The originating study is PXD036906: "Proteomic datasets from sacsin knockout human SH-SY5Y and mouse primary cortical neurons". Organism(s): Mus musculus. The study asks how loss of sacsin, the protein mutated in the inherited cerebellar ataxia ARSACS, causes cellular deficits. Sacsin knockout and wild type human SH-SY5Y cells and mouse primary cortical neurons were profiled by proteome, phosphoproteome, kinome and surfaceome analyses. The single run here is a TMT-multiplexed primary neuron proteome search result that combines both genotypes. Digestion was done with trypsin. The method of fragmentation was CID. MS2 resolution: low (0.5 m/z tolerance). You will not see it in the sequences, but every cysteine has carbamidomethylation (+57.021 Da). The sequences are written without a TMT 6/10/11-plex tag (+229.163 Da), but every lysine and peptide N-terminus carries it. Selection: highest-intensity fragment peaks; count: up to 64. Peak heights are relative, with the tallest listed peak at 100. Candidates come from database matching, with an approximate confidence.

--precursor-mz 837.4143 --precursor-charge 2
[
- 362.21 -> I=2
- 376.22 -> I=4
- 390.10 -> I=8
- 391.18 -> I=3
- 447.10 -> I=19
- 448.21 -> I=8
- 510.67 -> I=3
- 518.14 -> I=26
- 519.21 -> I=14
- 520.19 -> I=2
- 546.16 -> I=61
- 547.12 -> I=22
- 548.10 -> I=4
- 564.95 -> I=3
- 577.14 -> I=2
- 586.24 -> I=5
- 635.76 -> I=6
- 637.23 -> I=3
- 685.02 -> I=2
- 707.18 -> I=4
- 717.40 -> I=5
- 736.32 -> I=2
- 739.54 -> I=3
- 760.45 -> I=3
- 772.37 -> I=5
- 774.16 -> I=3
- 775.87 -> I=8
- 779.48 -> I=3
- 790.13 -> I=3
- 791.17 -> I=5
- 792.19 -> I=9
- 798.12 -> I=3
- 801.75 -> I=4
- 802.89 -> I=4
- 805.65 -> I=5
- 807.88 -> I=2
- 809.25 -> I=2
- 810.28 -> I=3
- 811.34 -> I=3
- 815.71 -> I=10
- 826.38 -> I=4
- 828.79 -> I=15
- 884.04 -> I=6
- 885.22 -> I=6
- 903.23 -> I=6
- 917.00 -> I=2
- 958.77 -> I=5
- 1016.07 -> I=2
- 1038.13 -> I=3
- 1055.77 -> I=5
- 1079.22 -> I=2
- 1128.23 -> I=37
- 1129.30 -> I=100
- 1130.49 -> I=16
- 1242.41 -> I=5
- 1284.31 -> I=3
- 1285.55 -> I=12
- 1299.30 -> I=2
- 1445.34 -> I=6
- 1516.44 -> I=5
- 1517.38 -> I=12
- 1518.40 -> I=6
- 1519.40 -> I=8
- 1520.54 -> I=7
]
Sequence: CGVPFSCCTK
P(correct): 0.95
PTMs: only the fixed ones
Elemental formula: C65[13C]8H118N16[15N]2O20S3
Monoisotopic mass: 1672.8141 Da
Explained intensity: 34%
Bonds covered: 5 of 9
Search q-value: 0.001
Source protein: Tetraspanin-5 (Tspan5, P62080)
Location: 180-189
Taxon: Mus musculus
Neutral mass: 1672.814 Da
Stretches of unproven order: P4-C7, C8-T9
Assigned peaks:
546.16: b3
1128.23: y7
518.14: a3
547.12: b3 13C
447.10: b2
390.10: b1
772.37: b5-18
376.22: y1
637.23: y3
391.18: b1 13C
362.21: a1